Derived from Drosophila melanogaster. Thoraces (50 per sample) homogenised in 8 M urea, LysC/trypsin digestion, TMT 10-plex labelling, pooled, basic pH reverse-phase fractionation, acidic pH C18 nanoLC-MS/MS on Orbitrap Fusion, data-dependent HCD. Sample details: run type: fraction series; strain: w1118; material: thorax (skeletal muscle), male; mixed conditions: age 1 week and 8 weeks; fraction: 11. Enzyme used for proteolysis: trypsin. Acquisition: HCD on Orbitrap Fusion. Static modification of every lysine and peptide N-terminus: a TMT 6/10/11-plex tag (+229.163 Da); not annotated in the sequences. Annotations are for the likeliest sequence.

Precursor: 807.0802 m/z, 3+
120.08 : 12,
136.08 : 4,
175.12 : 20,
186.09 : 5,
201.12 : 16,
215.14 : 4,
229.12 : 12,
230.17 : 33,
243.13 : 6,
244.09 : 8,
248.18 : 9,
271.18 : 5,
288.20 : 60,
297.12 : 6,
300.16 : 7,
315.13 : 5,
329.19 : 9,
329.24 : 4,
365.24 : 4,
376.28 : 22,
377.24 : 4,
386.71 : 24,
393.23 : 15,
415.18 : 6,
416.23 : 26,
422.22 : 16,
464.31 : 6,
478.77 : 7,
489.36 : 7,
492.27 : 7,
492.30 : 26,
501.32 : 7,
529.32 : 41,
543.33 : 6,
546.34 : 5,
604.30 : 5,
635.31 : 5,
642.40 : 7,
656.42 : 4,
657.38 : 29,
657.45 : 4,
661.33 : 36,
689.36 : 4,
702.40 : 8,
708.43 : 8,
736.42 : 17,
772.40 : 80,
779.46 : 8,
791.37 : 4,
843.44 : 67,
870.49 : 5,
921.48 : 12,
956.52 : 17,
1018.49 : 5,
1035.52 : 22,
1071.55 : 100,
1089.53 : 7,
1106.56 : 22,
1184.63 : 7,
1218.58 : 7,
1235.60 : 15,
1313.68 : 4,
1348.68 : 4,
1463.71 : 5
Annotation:
m/z 120.08: immonium F
m/z 175.12: y1
m/z 186.09: AN internal
m/z 201.12: LD-CO internal
m/z 215.14: EI-CO internal
m/z 229.12: LD internal
m/z 230.17: intact tag
m/z 243.13: EI internal
m/z 244.09: QD internal
m/z 271.18: y2-NH3
m/z 288.20: y2
m/z 300.16: DAL internal
m/z 315.13: QDA internal
m/z 415.18: DALD internal
m/z 416.23: b2
m/z 501.32: a3
m/z 529.32: b3
m/z 604.30: y5
m/z 657.38: b4
m/z 661.33: y6
m/z 772.40: b5
m/z 791.37: y7-NH3
m/z 843.44: b6
m/z 921.48: y8
m/z 956.52: b7
m/z 1018.49: y9-NH3
m/z 1035.52: y9
m/z 1071.55: b8
m/z 1089.53: y10-NH3
m/z 1106.56: y10
m/z 1184.63: b9
m/z 1218.58: y11-NH3
m/z 1235.60: y11
m/z 1313.68: b10
m/z 1348.68: y12
m/z 1463.71: y13
Proposed peptide: GEIQDALDIEANLFGNSDLR
Certainty: very high
Modifications: only the fixed ones; Monoisotopic mass: 2418.2230 Da; Precursor mass error: -1.7 ppm; Share of listed intensity explained: 74%; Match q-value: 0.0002; Protein: rRNA methyltransferase 3, mitochondrial (CG14100, Q9VW14); Location: 33-52; Observed mass: 2418.219 Da; Stretches of unproven order: G1-E2, L13-F14, N16-D18